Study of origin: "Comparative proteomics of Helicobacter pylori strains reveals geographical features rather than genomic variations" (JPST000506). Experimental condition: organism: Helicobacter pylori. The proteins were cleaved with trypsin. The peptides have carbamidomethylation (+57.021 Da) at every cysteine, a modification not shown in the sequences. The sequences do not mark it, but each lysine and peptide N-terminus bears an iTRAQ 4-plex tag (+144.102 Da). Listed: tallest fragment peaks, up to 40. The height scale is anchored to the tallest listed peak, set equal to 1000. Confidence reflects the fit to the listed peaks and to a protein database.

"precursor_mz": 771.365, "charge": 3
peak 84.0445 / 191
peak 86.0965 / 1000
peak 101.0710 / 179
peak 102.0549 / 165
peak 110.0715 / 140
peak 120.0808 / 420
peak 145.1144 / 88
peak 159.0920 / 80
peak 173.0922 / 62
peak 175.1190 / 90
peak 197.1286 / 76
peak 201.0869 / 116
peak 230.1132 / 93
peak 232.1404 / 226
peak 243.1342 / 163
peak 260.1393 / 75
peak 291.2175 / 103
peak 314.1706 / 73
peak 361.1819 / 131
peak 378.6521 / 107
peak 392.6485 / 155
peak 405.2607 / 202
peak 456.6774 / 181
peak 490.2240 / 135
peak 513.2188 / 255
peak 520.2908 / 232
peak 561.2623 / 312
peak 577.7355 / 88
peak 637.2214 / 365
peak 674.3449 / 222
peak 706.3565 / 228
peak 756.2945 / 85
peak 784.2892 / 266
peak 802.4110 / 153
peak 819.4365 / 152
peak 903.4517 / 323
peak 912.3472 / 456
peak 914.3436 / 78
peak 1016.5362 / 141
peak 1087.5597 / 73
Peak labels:
y1	175.12
y2	232.14
y3	361.18
y4	490.22
y5	561.26
y6	674.34
y7	802.41
y8	903.45
y9	1016.54
y10	1087.56
b4	637.22
b5	784.29
b6	912.35
a5	756.29
int. EA-CO	173.09
int. EA	201.09
int. TQ	230.11
int. LE	243.13
int. LEA	314.17
imm(E-H2O)	84.04
imm(L/I)	86.10
imm(Q)	101.07
imm(E)	102.05
imm(F)	120.08
Best hit: CDCGFQLEAALTQIAEEGR
ID confidence: 0.99
Mods: only the fixed ones | Formula: C93[13C]3H154N27[15N]O34S2 | Monoisotopic mass: 2311.0695 Da | Explained intensity: 71% | Observed mass: 2311.073 Da